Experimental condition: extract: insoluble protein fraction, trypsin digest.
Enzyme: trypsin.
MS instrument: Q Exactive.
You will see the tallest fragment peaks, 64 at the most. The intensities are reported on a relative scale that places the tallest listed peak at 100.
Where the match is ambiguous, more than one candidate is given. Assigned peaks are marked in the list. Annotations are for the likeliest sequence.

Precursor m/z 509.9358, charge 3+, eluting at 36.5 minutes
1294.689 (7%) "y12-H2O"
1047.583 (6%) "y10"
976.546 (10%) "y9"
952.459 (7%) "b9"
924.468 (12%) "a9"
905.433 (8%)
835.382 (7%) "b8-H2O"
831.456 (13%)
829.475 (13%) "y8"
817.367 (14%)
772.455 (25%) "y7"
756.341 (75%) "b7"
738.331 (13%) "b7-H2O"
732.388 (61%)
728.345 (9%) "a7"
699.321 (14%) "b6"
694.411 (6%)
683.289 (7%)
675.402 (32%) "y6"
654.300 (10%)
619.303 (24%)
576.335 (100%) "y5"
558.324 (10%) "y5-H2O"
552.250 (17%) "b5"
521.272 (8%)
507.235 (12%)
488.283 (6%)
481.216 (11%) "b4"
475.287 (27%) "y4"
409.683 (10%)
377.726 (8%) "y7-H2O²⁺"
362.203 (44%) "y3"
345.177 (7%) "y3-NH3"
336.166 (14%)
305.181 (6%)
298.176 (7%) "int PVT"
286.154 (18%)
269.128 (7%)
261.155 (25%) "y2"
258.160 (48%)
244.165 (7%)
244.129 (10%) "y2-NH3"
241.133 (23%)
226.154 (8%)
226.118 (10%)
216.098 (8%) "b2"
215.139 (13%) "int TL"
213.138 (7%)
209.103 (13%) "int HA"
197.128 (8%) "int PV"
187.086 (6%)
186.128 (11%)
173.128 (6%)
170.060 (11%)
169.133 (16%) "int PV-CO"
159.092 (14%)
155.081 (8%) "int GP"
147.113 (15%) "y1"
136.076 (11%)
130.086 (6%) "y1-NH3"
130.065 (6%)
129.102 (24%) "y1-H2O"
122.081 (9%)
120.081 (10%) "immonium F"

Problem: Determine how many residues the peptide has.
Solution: A total of 14 residues.

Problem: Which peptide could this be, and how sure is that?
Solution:
1. TNQHAFGPVTLTNK: 99%

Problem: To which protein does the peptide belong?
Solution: 4,4'-diaponeurosporenoate glycosyltransferase (crtQ, Q99R74), residues 191 to 204.

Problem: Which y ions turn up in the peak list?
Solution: y1, y2, y3, y4, y5, y6, y7, y8, y9 and y10.